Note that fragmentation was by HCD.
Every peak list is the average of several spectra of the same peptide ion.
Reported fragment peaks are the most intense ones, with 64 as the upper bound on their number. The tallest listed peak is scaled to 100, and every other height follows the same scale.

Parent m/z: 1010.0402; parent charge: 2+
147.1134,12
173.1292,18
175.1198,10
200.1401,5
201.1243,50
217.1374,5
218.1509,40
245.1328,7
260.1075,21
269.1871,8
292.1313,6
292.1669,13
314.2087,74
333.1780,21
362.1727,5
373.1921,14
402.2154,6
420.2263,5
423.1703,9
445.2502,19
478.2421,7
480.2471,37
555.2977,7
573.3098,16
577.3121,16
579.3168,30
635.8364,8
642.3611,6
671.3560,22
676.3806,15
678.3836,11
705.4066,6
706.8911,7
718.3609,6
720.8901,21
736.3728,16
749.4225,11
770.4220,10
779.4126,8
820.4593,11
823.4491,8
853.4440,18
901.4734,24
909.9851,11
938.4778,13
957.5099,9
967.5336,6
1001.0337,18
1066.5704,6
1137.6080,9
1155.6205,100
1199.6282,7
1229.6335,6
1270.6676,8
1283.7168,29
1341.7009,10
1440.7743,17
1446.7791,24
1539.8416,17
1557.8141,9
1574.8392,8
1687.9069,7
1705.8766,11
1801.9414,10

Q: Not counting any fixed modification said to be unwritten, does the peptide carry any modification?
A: None.

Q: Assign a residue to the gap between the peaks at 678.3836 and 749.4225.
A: The separation is 71.0389, consistent with alanine (A) at residue mass 71.0371.

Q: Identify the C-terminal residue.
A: Lysine [K].

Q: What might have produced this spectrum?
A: SLIMQYKPTHAAVVFDAK
Confidence: confident, 99%
Runners-up: none

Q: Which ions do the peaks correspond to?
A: y1 (147.1134), a2 (173.1292), y2-H2O (200.1401), b2 (201.1243), internal IM-CO (217.1374), y2 (218.1509), internal IM (245.1328), internal MQ (260.1075), internal QY (292.1313), internal YK (292.1669), b3 (314.2087), y3 (333.1780), internal VFD (362.1727), internal IMQ (373.1921), internal QYK (420.2263), internal MQY (423.1703), b4 (445.2502), internal PTHAA (478.2421), y4 (480.2471), b5-H2O (555.2977), b5 (573.3098), internal PTHAAV (577.3121), y5 (579.3168), b11++ (635.8364), y12++ (642.3611), b12++ (671.3560), y6 (678.3836), b6-H2O (718.3609), b13++ (720.8901), b6 (736.3728), y7 (749.4225), b14++ (770.4220), y14-NH3++ (779.4126), y8 (820.4593), y15++ (853.4440), b16++ (901.4734), y16++ (909.9851), p-H2O++ (1001.0337), y11-H2O (1137.6080), y11 (1155.6205), b10 (1199.6282), b11 (1270.6676), y12 (1283.7168), b12 (1341.7009), b13 (1440.7743), y13 (1446.7791), b14 (1539.8416), y14-NH3 (1557.8141), y14 (1574.8392), y15 (1705.8766), b16 (1801.9414)

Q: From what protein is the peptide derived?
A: DNA polymerase I (polA, P00582), residues 48 to 65.

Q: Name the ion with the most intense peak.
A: m/z 1155.6205 is due to y11, that is, the last 11 residues (PTHAAVVFDAK), charge 1+.

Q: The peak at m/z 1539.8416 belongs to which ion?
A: At m/z 1539.8416: b14, corresponding to the first 14 residues (SLIMQYKPTHAAVV), charge 1+.

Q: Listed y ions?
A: y1, y2, y3, y4, y5, y6, y7, y8, y11, y12, y13, y14, y15 and y16.